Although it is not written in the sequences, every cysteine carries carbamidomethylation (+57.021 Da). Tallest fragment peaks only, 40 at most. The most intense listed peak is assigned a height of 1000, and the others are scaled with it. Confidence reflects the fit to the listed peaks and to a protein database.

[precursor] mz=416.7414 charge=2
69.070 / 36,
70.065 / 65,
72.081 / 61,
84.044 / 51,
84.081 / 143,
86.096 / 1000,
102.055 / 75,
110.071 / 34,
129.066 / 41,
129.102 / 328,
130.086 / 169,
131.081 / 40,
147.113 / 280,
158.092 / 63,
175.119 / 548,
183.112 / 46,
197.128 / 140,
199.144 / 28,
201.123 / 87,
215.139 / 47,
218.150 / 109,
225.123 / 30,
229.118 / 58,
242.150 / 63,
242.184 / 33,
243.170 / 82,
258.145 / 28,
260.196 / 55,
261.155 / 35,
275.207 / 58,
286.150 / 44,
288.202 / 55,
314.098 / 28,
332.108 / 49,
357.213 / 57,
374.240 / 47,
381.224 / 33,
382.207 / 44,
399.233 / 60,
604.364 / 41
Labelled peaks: 147.113: y1 +K, 275.207: y2 +K, 604.364: y5 +SEI, 229.118: b2 +ID, 129.102: y1-H2O, 130.086: y1-NH3, 201.123: a2, 314.098: internal DSE-H2O, 332.108: internal DSE, 84.044: E-H2O immonium, 84.081: K-NH3 immonium, 86.096: L/I immonium, 102.055: E immonium
Top hit: IDSEIKK
Confidence: 50%
Other contenders: nothing close

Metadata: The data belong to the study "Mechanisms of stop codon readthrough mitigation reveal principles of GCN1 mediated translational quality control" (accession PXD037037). The study covers Caenorhabditis elegans and Homo sapiens. Proteins were digested with trypsin. Recorded with HCD fragmentation (instrument: Q Exactive HF).